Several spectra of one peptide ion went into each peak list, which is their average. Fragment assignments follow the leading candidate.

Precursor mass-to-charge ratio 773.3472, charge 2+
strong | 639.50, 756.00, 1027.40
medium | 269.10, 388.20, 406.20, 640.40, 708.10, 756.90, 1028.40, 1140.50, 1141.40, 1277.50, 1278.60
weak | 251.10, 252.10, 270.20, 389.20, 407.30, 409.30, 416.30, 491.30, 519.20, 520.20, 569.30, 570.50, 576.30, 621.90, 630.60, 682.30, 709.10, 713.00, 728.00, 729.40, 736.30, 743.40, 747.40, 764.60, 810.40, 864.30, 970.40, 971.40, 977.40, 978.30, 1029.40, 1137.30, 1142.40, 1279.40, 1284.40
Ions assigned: 569.30 y(4); 682.30 y(5); 810.40 y(6); 970.40 y(7); 1027.40 y(8); 1140.50 y(9); 1277.50 y(10); 639.50 y(10)(2+); 708.10 y(11)(2+); 269.10 b(2); 406.20 b(3); 519.20 b(4); 736.30 b(6); 864.30 b(7); 977.40 b(8); 251.10 b(2)-H2O; 388.20 b(3)-H2O; 389.20 b(3)-H2O isotope; 407.30 b(3) isotope; 520.20 b(4) isotope; 971.40 y(7) isotope; 978.30 b(8) isotope; 1028.40 y(8) isotope; 1141.40 y(9) isotope; 1278.60 y(10) isotope
Call: MHHIGC(+57.02)QLC(+57.02)FSR
How sure: very high
Modifications: carbamidomethylation on C6 and carbamidomethylation on C9; Calculated mass: 1544.6799 Da; Intensity explained: 75%; Source protein: Vitellogenin-2 (VTG2, P02845); Location: 993-1004; Species: Gallus gallus; Residues whose order the peaks leave open: C9-R12

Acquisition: Sample origin: Gallus gallus. Spectra were acquired by CID fragmentation. Fragment tolerance: 0.5 m/z.